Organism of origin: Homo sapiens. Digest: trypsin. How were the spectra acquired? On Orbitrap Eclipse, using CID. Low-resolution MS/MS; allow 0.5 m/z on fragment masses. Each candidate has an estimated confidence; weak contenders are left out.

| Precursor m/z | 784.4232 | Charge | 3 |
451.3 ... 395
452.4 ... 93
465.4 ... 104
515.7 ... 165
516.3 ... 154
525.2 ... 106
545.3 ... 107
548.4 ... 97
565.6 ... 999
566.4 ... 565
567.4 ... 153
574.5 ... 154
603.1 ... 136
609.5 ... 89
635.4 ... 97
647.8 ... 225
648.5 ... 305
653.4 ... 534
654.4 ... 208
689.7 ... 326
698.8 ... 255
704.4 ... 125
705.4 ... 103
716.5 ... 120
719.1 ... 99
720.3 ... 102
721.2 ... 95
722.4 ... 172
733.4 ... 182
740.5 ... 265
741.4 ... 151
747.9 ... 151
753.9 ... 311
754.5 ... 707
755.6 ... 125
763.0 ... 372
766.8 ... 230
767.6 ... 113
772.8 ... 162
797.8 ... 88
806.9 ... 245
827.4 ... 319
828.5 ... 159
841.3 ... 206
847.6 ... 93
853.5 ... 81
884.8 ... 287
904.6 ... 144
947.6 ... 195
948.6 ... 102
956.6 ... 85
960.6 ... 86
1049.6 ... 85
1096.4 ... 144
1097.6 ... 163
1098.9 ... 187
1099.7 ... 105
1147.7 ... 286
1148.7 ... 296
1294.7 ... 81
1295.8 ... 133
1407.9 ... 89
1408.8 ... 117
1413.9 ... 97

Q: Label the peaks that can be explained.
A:
y1 +K(+304.21) 451.3
y2 +D 566.4
y3 +S 653.4
y4 +S 740.5
y5 +S 827.4
y6 +E 956.6
y8^2+ +FT 603.1
b3 +(+304.21)-SVG 548.4
b5 +GQ 733.4
b7 +TL 947.6
b8^2+ +T 525.2
b9 +V 1147.7
b9^2+ 574.5
b10 +F 1294.7
b10^2+ 647.8
b12^2+ +TE 763.0
y3-H2O 635.4
b5-NH3 716.5
b9-H2O^2+ 565.6
b11-H2O^2+ 689.7
b12-H2O^2+ 753.9
y1 13C 452.4
y2 13C 567.4
y3 13C 654.4
y4 13C 741.4
y5 13C 828.5
b7 13C 948.6

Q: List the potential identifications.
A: (+304.21)-SVGGQTLTVFTESSSDK(+304.21) (confident)

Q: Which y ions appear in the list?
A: y1, y2, y3, y4, y5, y6 and y8.